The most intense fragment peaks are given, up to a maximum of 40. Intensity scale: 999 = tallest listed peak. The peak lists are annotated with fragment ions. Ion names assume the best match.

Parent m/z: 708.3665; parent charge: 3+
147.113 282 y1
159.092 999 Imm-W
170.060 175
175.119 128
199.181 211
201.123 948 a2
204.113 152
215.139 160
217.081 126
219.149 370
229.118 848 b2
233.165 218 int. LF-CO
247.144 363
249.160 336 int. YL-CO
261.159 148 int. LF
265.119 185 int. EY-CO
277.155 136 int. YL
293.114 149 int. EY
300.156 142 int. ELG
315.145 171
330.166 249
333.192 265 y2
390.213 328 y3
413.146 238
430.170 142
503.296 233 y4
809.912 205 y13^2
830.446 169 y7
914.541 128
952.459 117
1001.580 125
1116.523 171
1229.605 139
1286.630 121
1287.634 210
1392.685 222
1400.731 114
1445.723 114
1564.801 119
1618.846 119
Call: VEYLFENERLPTELGWK 0.90
PTMs: none; Error: +2.0 ppm; Bonds covered: 7 of 16; Protein: Putative sterigmatocystin biosynthesis peroxidase stcC (MMYC01_207222, A0A175VYS0); Protein positions: 204-220; Order not shown by the fragments: V1-E2, Y3-L4, F5-L10, P11-E13

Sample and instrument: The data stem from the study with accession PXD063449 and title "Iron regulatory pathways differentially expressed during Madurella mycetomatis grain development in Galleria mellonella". Sample organism: Madurella mycetomatis. Recorded for this sample: strain: MM55; material: mycelia; treatment: iron limitation; time: 7 days; medium: iron-deplete yeast nitrogen base with glucose and glutamine, pH 6.5; extract: SDS lysate, FASP tryptic digest. Enzymatic digestion was performed using trypsin. Run on Q Exactive, fragmented with HCD.